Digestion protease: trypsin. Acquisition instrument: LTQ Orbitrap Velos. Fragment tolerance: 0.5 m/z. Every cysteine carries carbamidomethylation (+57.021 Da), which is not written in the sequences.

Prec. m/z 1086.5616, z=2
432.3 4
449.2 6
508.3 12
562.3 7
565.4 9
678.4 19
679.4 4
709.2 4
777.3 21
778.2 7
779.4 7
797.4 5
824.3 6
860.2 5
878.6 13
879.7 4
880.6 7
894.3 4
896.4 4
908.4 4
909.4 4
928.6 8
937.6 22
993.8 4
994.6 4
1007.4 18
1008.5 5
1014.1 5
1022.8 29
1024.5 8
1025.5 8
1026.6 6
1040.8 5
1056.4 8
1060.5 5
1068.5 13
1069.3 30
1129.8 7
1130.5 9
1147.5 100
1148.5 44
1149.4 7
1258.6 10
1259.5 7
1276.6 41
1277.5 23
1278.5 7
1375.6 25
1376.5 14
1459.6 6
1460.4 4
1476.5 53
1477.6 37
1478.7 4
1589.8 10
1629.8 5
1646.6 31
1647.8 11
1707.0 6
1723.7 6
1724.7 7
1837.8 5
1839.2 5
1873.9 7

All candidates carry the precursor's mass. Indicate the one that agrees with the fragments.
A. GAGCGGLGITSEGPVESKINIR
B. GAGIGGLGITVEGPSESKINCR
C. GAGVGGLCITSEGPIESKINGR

(B)
Matched b and y ions stand at 3 for A, 21 for B and 2 for C.

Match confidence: near certain, 99%
Interpreted peaks: 449.2 y3, 508.3 b7-H2O, 562.3 y4, 565.4 b8-H2O, 678.4 b9-H2O, 679.4 b9-H2O 13C, 777.3 y6, 778.2 y6 13C, 779.4 b10-H2O, 797.4 b10, 880.6 y16^2, 896.4 b11, 937.6 y18^2, 993.8 y19^2, 1007.4 b12-H2O, 1008.5 b12-H2O 13C, 1022.8 y20^2, 1130.5 y10-NH3, 1147.5 y10, 1148.5 y10 13C, 1258.6 y11-H2O, 1276.6 y11, 1277.5 y11 13C, 1375.6 y12, 1376.5 y12 13C, 1459.6 y13-NH3, 1476.5 y13, 1477.6 y13 13C, 1589.8 y14, 1629.8 y15-NH3, 1646.6 y15, 1723.7 b19, 1724.7 b19 13C, 1837.8 b20, 1873.9 y18